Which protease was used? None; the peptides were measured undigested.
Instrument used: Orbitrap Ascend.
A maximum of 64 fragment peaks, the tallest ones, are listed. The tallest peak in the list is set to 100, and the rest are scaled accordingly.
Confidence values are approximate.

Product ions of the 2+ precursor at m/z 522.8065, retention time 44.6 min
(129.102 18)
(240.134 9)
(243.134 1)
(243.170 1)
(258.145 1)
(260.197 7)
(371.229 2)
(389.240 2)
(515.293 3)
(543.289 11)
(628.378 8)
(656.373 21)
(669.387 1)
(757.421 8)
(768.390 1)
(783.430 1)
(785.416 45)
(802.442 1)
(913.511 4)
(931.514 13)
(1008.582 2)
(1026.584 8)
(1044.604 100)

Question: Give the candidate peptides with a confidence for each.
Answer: RETGVIEKL
Confidence: near certain, 99%

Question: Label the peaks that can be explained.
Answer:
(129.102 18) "n/a"
(240.134 9) "internal-TGV-18"
(243.134 1) "n/a"
(243.170 1) "y2-17"
(258.145 1) "internal-TGV"
(260.197 7) "y2"
(371.229 2) "y3-18"
(389.240 2) "y3"
(515.293 3) "a5"
(543.289 11) "b5"
(628.378 8) "a6"
(656.373 21) "b6"
(669.387 1) "n/a"
(757.421 8) "a7"
(768.390 1) "b7-17"
(783.430 1) "n/a"
(785.416 45) "b7"
(802.442 1) "n/a"
(913.511 4) "b8"
(931.514 13) "n/a"
(1008.582 2) "n/a"
(1026.584 8) "n/a"
(1044.604 100) "precursor"

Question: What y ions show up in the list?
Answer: y2 and y3.

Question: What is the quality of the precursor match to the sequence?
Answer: m/z (calc) = 522.8060; error = +0.9 ppm.

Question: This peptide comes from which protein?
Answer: Cold shock domain-containing protein E1 (CSDE1, O75534), residues 25 to 33.